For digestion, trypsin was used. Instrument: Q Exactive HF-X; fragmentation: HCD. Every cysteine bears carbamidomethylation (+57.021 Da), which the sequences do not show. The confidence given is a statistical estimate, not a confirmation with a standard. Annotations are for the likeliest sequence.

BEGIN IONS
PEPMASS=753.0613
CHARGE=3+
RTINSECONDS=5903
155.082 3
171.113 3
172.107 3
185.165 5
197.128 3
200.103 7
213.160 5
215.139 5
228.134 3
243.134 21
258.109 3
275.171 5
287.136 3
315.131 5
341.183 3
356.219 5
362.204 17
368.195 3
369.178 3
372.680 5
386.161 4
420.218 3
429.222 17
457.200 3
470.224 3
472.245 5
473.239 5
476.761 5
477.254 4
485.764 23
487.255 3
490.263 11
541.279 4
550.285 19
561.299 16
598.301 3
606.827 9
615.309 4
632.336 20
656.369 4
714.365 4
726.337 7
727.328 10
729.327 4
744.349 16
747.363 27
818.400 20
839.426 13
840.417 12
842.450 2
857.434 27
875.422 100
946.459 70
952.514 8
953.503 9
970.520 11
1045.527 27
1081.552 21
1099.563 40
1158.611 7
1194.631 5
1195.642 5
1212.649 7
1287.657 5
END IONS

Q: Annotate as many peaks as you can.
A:
  275.171 y3 +GAK
  362.204 y4 +S
  490.263 y5 +Q
  561.299 y6 +A
  632.336 y7 +A
  747.363 y8 +D
  818.400 y9 +A
  875.422 y10 +G
  946.459 y11 +A
  1045.527 y12 +V
  1158.611 y13 +I
  1287.657 y14 +E
  200.103 b2 +QA
  287.136 b3 +S
  487.255 b5 +VT
  615.309 b6 +Q
  744.349 b7 +E
  857.434 b8 +L
  970.520 b9 +L
  1099.563 b10 +E
  1212.649 b11 +I
  473.239 y5-NH3
  368.195 b4-H2O
  369.178 b4-NH3
  470.224 b5-NH3
  726.337 b7-H2O
  727.328 b7-NH3
  839.426 b8-H2O
  840.417 b8-NH3
  952.514 b9-H2O
  953.503 b9-NH3
  1081.552 b10-H2O
  1194.631 b11-H2O
  172.107 a2
  171.113 internal VA
  185.165 internal IV-CO
  213.160 internal IV
  215.139 internal EL-CO
  228.134 internal VAG
  243.134 internal EL
  258.109 internal QE
  315.131 internal AGAD
  356.219 internal ELL
  1195.642 b11-H2O iso1

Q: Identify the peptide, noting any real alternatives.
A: {"QASVTQELLEIVAGADAAQSGAK": 0.99}